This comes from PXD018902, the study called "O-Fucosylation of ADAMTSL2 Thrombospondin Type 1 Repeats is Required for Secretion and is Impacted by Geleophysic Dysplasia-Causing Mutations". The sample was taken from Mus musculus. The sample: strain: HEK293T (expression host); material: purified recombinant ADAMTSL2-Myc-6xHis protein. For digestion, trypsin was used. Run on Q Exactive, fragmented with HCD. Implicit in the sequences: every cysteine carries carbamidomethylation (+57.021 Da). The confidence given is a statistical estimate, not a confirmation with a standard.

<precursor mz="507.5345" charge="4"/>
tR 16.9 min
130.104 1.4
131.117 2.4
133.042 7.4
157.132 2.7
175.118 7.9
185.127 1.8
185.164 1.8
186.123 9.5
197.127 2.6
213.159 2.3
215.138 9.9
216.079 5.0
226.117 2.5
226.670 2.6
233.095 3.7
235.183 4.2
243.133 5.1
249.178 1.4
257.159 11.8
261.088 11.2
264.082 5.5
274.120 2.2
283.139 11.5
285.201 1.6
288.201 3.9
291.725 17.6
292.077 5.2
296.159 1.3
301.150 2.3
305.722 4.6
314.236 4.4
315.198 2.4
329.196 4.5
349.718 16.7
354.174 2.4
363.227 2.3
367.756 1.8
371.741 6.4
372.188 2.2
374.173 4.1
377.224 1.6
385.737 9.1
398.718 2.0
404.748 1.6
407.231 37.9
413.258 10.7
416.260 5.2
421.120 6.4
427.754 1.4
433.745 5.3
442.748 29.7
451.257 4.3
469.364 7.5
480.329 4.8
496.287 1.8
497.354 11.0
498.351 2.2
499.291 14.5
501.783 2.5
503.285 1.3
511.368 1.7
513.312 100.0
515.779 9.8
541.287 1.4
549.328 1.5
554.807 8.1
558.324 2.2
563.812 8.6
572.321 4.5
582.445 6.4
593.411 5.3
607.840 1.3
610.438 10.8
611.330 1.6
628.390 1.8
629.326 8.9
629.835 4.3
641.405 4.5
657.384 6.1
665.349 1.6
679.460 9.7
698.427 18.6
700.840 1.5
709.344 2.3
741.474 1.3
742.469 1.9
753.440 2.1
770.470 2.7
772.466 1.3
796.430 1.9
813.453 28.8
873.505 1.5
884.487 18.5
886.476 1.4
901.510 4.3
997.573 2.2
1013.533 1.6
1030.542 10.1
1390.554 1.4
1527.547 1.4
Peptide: KRLVLCMELAN[+0.9840]GKPQIR
Confidence in the match: confident, 99%
PTMs: deamidation on N11
Molecular formula: C87H155N27O24S2
Calculated mass: 2026.1180 Da
Backbone bonds with an ion: 14 of 16
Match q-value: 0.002
Peak identities: C(cam) immonium (133.042) | internal-LA-28 (157.132) | y1 (175.118) | internal-LA (185.127) | internal-LV-28 (185.164) | internal-GK (186.123) | internal-LV (213.159) | internal-EL-28 (215.138) | internal-PQ (226.117) | internal-ME-28 (233.095) | internal-EL (243.133) | b4^2+ (249.178) | y4^2+ (257.159) | internal-ME (261.088) | internal-CM-28 (264.082) | internal-LC (274.120) | b2 (285.201) | y2 (288.201) | internal-CM (292.077) | internal-N[+0.9840]GK (301.150) | b5^2+ (305.722) | y6^2+ (349.718) | internal-AN[+0.9840]GK (372.188) | internal-MEL (374.173) | b6-17^2+ (377.224) | b6^2+ (385.737) | y7-17^2+ (398.718) | y7^2+ (407.231) | y3 (416.260) | internal-CME (421.120) | y8^2+ (442.748) | b7^2+ (451.257) | b4-17 (480.329) | y4-17 (496.287) | b4 (497.354) | y9^2+ (499.291) | y4 (513.312) | b8^2+ (515.779) | y10-18^2+ (554.807) | y10^2+ (563.812) | b9^2+ (572.321) | a5 (582.445) | b5-17 (593.411) | b10^2+ (607.840) | b5 (610.438) | y11^2+ (629.326) | y5 (641.405) | b11^2+ (665.349) | y6 (698.427) | y12-17^2+ (700.840) | y12^2+ (709.344) | a6 (742.469) | b6-17 (753.440) | b6 (770.470) | y7-17 (796.430) | y7 (813.453) | a7 (873.505) | y8 (884.487) | b7 (901.510) | y9 (997.573) | b8-17 (1013.533) | b8 (1030.542)